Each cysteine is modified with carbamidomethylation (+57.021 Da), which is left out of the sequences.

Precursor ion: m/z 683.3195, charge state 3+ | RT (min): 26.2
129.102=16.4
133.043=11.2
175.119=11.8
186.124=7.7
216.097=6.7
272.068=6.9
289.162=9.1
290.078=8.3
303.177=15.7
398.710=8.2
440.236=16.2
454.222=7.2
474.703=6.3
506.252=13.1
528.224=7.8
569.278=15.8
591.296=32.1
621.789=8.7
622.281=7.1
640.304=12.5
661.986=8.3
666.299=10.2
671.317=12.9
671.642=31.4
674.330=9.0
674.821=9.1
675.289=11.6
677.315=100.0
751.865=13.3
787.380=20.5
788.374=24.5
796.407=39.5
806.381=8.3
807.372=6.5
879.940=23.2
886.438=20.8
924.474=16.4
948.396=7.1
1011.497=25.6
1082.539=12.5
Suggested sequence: ECGKAFLCASQLNEHQR
Est. probability: 0.99
Other possibilities: none close
Mods: only the fixed ones | Elemental formula: C84H134N28O28S2 | Bonds covered: 13 of 16 | Observed mass: 2046.937 Da | Order not fixed by the main ion series: G3-K4, F6-L7, L12-N13
Fragment annotation:
175.119 y1
303.177 y2
440.236 y3
569.278 y4
796.407 y6
398.710 y6++
924.474 y7
1011.497 y8
506.252 y8++
1082.539 y9
621.789 y10++
751.865 y12++
787.380 y13++
879.940 y15++
640.304 y16+++
290.078 b2
806.381 b7
666.299 y5-NH3
454.222 y7-NH3++
272.068 b2-H2O
528.224 b5-H2O
675.289 b6-H2O
788.374 b7-H2O
948.396 b8-H2O
474.703 b8-H2O++
677.315 p-H2O+++
186.124 int. GK
216.097 int. SQ
133.043 Imm-C(cam)

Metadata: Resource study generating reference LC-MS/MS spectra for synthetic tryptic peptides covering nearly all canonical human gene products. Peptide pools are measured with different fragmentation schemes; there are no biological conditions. Recorded for this sample: run type: standard. Peptides were fragmented with HCD. The peptides are synthetic standards.